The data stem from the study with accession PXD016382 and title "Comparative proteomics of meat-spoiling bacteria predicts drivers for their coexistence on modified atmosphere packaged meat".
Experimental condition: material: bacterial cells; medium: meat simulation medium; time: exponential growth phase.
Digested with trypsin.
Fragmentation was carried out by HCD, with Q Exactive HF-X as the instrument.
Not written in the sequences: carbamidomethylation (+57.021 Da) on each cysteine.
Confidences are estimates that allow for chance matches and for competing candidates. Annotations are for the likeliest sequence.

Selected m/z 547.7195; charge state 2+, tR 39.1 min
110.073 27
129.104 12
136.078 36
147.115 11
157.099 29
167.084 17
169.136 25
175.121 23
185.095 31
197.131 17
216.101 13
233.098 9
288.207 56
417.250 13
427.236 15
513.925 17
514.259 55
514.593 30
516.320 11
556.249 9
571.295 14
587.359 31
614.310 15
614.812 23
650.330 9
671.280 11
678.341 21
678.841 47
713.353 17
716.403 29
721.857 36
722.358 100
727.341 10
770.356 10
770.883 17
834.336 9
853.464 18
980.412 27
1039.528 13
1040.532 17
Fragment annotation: 136.078 is immonium Y, 147.115 is y_1, 233.098 is a_2, 556.249 is y_4, 671.280 is y_5, 834.336 is y_6
Candidates, best first: {"EMYDFM[Oxidation]DK": "90%"}
Calculated monoisotopic mass: 1093.4096 Da | Precursor error: +13.5 ppm | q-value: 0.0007 | Precursor neutral mass: 1093.424 Da | Order not fixed by the main ion series: E1-M2, F5-D7